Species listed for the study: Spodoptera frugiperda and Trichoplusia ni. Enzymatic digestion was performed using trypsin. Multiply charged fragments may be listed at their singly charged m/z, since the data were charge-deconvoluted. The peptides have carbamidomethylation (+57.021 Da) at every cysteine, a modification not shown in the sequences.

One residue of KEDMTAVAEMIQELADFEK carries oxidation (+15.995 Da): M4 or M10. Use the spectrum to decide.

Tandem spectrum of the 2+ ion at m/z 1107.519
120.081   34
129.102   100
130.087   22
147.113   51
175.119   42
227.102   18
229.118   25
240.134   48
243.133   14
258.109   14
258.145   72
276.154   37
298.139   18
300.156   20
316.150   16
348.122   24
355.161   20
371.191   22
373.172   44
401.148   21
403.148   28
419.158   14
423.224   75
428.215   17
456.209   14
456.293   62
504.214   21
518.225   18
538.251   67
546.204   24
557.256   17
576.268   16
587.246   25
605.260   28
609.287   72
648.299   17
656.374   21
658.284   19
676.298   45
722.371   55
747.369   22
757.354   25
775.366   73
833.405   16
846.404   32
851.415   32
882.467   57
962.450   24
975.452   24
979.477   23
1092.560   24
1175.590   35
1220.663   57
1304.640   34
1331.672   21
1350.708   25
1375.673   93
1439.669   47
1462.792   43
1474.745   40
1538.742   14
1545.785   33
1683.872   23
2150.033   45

The modified residue is M10: KEDMTAVAEM(ox)IQELADFEK. Agreement with b6 at 676.298, b7 at 775.366 and y12 at 1439.669 is found for M10 but not for M4.

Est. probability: 0.98
Peaks accounted for:
y1: 147.113
y2: 276.154
y3: 423.224
y4: 538.251
y5: 609.287
y6: 722.371
y7: 851.415
y8: 979.477
y9: 1092.560
y12: 1439.669
y13: 1538.742
b2: 258.145
b3: 373.172
b4: 504.214
b5: 605.260
b6: 676.298
b7: 775.366
b8: 846.404
b9: 975.452
y1-H2O: 129.102
y1-NH3: 130.087
y7-H2O: 833.405
y8-NH3: 962.450
y10-CH4SO: 1175.590
y11-CH4SO: 1304.640
y12-CH4SO: 1375.673
y13-CH4SO: 1474.745
y14-CH4SO: 1545.785
b2-H2O: 240.134
b3-H2O: 355.161
b5-H2O: 587.246
b6-H2O: 658.284
b7-H2O: 757.354
a6: 648.299
a7: 747.369
internal EL: 243.133
internal QE: 258.109
internal VAE: 300.156
internal DMT: 348.122
internal IQE: 371.191
internal DMTA: 419.158
internal EM(ox)IQ: 518.225
imm. F: 120.081